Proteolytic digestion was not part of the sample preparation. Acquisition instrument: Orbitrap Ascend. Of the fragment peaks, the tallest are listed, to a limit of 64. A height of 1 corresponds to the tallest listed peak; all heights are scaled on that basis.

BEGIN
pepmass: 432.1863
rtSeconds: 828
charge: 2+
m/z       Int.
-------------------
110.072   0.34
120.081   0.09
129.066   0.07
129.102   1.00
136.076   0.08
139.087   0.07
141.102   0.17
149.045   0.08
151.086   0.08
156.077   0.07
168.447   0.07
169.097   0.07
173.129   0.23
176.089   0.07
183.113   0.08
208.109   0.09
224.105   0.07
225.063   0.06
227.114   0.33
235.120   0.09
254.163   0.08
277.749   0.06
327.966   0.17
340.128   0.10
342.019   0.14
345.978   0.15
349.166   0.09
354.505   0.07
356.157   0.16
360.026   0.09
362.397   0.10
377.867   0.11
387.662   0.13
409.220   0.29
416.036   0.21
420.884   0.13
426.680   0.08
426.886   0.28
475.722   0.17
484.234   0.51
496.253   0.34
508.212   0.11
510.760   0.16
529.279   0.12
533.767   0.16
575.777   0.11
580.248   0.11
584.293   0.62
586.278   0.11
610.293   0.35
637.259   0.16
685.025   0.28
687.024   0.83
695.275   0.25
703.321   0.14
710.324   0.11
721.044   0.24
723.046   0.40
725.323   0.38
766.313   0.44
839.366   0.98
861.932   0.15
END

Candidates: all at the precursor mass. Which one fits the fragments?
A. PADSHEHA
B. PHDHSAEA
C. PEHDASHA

Option A, PADSHEHA. Matched b and y ions stand at 9 for A, 3 for B and 4 for C.

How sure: 99%
Fragment annotation: y(2) = 227.11; y(3) = 356.16; y(5) = 580.25; y(6) = 695.28; y(7) = 766.31; b(2) = 169.10; b(5) = 508.21; b(6) = 637.26; b(7)^2 = 387.66; b(2)-H2O = 151.09; a(2) = 141.10; imm. H = 110.07
Probably co-isolated: KTVKNDNSSRF, 3+, precursor 432.56. Ions: y(3) = 409.22; y(4) = 496.25; y(5) = 610.29; y(6) = 725.32; y(7) = 839.37